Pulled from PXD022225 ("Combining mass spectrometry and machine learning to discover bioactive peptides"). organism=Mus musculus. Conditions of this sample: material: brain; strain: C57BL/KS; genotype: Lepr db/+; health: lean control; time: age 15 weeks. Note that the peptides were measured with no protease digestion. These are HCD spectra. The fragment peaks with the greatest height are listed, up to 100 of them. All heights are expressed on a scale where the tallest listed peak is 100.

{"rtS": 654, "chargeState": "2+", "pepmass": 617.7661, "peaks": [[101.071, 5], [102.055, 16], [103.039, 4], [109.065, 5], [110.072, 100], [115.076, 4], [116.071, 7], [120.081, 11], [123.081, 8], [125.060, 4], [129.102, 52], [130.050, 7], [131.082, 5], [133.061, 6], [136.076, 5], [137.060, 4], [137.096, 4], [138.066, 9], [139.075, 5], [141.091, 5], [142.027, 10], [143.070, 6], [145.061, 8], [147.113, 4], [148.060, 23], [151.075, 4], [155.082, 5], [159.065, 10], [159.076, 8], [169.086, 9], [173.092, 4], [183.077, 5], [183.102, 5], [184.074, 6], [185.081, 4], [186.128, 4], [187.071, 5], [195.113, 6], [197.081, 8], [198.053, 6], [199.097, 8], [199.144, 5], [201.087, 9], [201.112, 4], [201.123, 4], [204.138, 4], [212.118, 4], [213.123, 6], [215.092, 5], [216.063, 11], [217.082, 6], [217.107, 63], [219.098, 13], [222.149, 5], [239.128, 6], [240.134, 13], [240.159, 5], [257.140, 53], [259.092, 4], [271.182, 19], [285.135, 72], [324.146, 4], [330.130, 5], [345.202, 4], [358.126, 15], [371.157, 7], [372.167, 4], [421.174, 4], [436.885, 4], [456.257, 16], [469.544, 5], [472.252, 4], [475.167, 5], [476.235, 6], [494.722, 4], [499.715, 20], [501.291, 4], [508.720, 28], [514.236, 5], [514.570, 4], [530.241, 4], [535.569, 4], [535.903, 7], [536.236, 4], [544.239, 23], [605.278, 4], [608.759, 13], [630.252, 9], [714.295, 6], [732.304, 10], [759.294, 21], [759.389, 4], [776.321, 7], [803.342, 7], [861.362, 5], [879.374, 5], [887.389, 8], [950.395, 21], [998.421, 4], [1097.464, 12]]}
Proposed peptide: HFSEEEKEAE
How sure: almost certain
Also possible: none in contention
Mods: none
Monoisotopic mass: 1233.5150 Da
Matched intensity: 47%
Bonds covered: 8 of 9
Source protein: Neuroendocrine protein 7B2 (Scg5, P12961)
Precursor neutral mass: 1233.518 Da
Order not fixed by the main ion series: none
Explained peaks:
| m/z | ion |
|---|---|
| 102.06 | imm(E) |
| 110.07 | imm(H) |
| 120.08 | imm(F) |
| 130.05 | y(1)-H2O |
| 148.06 | y(1) |
| 201.09 | y(2)-H2O |
| 217.08 | int. SE |
| 219.10 | y(2) |
| 257.14 | a(2) |
| 259.09 | int. EE |
| 285.14 | b(2) |
| 330.13 | y(3)-H2O |
| 372.17 | b(3) |
| 475.17 | int. SEEE |
| 476.24 | y(4) |
| 499.72 | b(8)-H2O 2+ |
| 508.72 | b(8) 2+ |
| 544.24 | b(9) 2+ |
| 605.28 | y(5) |
| 608.76 | precursor-H2O 2+ |
| 630.25 | b(5) |
| 759.29 | b(6) |
| 887.39 | b(7) |
| 950.40 | y(8) |
| 998.42 | b(8)-H2O |
| 1097.46 | y(9) |